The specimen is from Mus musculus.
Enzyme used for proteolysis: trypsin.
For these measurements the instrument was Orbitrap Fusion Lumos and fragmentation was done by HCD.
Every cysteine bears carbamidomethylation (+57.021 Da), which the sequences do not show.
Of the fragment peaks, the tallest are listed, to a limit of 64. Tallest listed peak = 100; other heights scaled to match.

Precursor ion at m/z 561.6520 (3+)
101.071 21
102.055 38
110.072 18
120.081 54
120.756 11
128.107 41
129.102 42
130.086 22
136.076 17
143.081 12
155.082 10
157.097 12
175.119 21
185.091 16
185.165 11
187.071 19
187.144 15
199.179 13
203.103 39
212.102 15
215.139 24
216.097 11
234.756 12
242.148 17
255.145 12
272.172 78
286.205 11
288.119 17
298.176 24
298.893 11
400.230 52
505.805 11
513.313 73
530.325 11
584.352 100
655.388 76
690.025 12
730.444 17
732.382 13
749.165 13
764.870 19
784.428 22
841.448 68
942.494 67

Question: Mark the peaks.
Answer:
175.119: y1
272.172: y2
400.230: y3
513.313: y4
584.352: y5
655.388: y6
784.428: y7
841.448: y8
942.494: y9
203.103: b2
255.145: y2-NH3
185.091: b2-H2O
298.176: b3-H2O
143.081: int(AA)
187.071: int(GE)
187.144: int(TL-CO)
215.139: int(TL)
242.148: int(IQ)
288.119: int(TGE)
101.071: imm. Q
102.055: imm. E

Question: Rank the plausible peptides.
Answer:
1) TTLIQALTGEAALQPR, probability 0.99

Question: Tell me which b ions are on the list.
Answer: b2.

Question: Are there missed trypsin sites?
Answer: Missed sites: 0.